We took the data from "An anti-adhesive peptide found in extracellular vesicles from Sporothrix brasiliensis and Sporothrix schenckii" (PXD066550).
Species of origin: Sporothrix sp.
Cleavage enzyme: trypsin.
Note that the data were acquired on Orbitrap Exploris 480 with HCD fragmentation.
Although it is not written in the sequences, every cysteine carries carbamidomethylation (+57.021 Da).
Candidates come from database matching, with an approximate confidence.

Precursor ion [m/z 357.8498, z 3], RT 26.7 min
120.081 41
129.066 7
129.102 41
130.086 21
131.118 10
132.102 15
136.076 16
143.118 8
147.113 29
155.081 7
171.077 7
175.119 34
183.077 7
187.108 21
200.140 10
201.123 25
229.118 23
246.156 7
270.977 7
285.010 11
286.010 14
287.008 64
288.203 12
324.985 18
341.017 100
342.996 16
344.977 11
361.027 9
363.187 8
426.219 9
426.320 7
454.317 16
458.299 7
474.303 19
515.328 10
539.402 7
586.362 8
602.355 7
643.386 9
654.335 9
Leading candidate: AQFADLHNR
ID confidence: 99%
Modifications: none
Formula: C46H70N16O14
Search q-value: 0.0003
Measured neutral mass: 1070.528 Da
Peak annotations: 120.081 = Imm-F, 175.119 = y1, 183.077 = b2-17, 363.187 = y6(2+), 426.219 = y3, 654.335 = y5